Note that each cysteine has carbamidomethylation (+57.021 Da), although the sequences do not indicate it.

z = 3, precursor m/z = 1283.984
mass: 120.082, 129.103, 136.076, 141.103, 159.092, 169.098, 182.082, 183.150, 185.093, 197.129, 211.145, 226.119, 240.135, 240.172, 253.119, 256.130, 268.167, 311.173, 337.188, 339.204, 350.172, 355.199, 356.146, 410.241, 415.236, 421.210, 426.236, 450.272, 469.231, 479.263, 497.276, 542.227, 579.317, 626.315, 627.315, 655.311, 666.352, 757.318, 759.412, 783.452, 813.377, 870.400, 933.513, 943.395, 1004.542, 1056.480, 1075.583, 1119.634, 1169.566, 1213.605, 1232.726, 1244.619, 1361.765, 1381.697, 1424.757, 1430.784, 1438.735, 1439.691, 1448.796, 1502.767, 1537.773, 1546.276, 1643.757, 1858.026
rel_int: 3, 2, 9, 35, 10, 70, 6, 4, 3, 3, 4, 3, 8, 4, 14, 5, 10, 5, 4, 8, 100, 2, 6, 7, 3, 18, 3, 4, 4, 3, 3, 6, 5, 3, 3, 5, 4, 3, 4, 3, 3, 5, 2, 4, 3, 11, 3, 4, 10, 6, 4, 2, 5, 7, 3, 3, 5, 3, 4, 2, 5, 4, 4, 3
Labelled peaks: 182.082: y1 +Y; 253.119: y2 +A; 350.172: y3 +P; 421.210: y4 +A; 759.412: y8; 1424.757: y15; 211.145: b2 +LP; 469.231: b4 +EE; 655.311: b5 +W; 870.400: b7 +SQ; 1056.480: b8 +W; 1169.566: b9 +L; 1643.757: b14; 1213.605: b21^2; 1381.697: b25^2; 1502.767: b27^2 +IE; 1546.276: b28^2 +S; 1537.773: b28-NH3^2; 183.150: a2; 627.315: a5; 141.103: internal PA-CO; 169.098: internal PA; 185.093: internal SP; 240.135: internal PAA; 256.130: internal SPA; 268.167: internal PAV; 311.173: internal AAPA; 337.188: internal PPAA; 339.204: internal PAVA; 355.199: internal SPAV; 356.146: internal PEE; 410.241: internal PAVAA; 450.272: internal PPAAI; 542.227: internal PEEW; 579.317: internal PPAAIE; 757.318: internal PEEWSQ; 136.076: imm(Y); 159.092: imm(W)
Assignment: LPEEWSQWLGGSSWPGYVRPLPPAAIESPAVAAPAY (very likely)
Formula: C182H261N43O50
Calculated monoisotopic mass: 3848.9202 Da
Bond coverage: 15 of 35
Protein's organism: Homo sapiens

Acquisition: Sample source (organism): Homo sapiens. Fragmentation method: HCD.